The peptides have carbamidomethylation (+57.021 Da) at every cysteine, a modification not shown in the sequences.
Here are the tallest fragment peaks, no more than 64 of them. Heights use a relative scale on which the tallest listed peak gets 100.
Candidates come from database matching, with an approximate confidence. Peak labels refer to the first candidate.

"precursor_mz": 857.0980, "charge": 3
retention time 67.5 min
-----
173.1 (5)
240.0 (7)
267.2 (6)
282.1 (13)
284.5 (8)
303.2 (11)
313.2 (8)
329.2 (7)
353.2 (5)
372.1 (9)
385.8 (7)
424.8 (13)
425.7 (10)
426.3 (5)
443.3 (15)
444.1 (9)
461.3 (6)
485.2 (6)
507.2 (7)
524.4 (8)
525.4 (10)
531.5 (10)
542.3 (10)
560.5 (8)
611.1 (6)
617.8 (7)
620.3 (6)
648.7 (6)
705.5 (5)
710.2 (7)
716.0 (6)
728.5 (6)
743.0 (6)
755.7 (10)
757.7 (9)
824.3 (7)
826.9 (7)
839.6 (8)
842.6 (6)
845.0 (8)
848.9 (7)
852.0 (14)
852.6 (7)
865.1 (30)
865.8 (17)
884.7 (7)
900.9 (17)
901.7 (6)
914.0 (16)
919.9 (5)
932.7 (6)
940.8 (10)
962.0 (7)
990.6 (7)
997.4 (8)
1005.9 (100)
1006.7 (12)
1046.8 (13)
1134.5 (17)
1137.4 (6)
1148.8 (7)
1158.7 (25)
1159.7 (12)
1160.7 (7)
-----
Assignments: 531.5 y9 2+; 1158.7 y10; 865.1 y15 2+; 900.9 y16 2+; 1005.9 y18 2+; 1134.5 y21 2+; 303.2 b3; 461.3 b5; 560.5 b6; 852.0 b17 2+; 372.1 b4-H2O; 443.3 b5-H2O; 542.3 b6-H2O; 824.3 b9-NH3; 1159.7 y10 M+1
Interpretation: NSTSAVPLAPWGTEPPPKCADFVK
Assignment confidence: fairly high
Cleavages seen: 8 of 23
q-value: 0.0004

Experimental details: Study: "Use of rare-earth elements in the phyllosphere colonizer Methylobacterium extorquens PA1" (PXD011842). The sample was sourced from Methylorubrum extorquens PA1. Sample details: strain: PA1; material: bacterial cells; setting: in planta (Arabidopsis thaliana phyllosphere). Digestion of the proteins employed trypsin. Instrument = Orbitrap Fusion; fragmentation = HCD. Fragment masses are of low resolution, good to about 0.5 m/z.